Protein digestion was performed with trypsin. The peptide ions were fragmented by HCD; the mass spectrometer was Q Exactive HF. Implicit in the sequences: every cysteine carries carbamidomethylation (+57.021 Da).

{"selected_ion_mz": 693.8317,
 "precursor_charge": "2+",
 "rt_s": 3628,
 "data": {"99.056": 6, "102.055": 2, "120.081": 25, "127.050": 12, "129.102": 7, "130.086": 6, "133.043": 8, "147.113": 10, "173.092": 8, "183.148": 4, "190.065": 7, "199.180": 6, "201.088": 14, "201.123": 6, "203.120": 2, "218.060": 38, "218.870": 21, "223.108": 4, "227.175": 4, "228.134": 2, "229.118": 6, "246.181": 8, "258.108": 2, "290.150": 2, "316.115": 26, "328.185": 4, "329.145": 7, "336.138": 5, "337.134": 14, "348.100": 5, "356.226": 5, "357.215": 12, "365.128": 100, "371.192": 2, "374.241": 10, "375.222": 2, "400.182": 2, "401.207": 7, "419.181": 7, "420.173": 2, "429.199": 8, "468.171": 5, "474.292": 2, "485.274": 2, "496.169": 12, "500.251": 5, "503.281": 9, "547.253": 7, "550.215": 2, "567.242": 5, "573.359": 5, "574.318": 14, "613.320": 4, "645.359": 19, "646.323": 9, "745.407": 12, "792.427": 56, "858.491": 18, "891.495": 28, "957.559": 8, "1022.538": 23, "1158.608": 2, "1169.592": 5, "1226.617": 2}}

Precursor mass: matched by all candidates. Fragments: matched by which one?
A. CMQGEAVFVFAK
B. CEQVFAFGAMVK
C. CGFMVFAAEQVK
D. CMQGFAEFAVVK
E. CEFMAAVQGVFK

Answer: C
Match counts for b and y ions: 2 for A, 4 for B, 13 for C, 3 for D and 2 for E.

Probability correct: 99%
Explained peaks:
  102.055 immonium E
  120.081 immonium F
  129.102 y1-H2O+
  130.086 y1-NH3+
  133.043 a1+
  147.113 y1+
  173.092 internal-AE-CO
  190.065 a2+
  201.088 internal-AE
  218.060 b2+
  228.134 internal-QV
  246.181 y2+
  258.108 internal-EQ
  290.150 internal-FAA
  329.145 internal-AEQ
  336.138 internal-GFM
  337.134 a3+
  357.215 y3-NH3+
  365.128 b3+
  374.241 y3+
  400.182 internal-AAEQ
  468.171 a4+
  485.274 y4-H2O+
  496.169 b4+
  503.281 y4+
  574.318 y5+
  645.359 y6+
  792.427 y7+
  891.495 y8+
  1022.538 y9+
  1226.617 y11+